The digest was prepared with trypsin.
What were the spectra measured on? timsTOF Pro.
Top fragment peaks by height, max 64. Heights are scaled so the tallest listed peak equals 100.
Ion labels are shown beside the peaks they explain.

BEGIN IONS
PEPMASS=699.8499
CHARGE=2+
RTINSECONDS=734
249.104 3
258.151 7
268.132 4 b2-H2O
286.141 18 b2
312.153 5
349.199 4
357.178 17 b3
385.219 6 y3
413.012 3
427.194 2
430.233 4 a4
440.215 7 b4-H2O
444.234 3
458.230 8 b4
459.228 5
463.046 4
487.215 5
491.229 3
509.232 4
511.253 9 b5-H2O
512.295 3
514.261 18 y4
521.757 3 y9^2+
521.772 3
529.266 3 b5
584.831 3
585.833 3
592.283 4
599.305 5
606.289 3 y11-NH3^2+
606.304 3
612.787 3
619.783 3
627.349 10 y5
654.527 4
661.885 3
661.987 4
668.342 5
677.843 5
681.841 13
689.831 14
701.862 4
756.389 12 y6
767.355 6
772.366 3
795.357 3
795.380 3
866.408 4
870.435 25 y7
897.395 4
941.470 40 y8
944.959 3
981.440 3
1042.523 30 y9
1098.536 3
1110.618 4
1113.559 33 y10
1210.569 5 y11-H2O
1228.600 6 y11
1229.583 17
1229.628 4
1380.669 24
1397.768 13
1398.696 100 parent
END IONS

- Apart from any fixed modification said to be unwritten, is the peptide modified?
  Affirmative: carbamidomethylation on the N-terminus.

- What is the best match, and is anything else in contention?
  [+57.0215]-IDATANELEHTK
Conf.: 0.85
Lower-ranked matches: other (prob. 0.15)

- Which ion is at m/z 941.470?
  The signal at m/z 941.470 corresponds to y8, namely the last 8 residues (ANELEHTK), charge 1+.

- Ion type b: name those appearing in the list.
  b2, b3, b4 and b5.

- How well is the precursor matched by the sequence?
  The calculated m/z equals 699.8466; accordingly, the error equals +4.7 ppm.

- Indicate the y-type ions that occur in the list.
  y3, y4, y5, y6, y7, y8, y9, y10 and y11.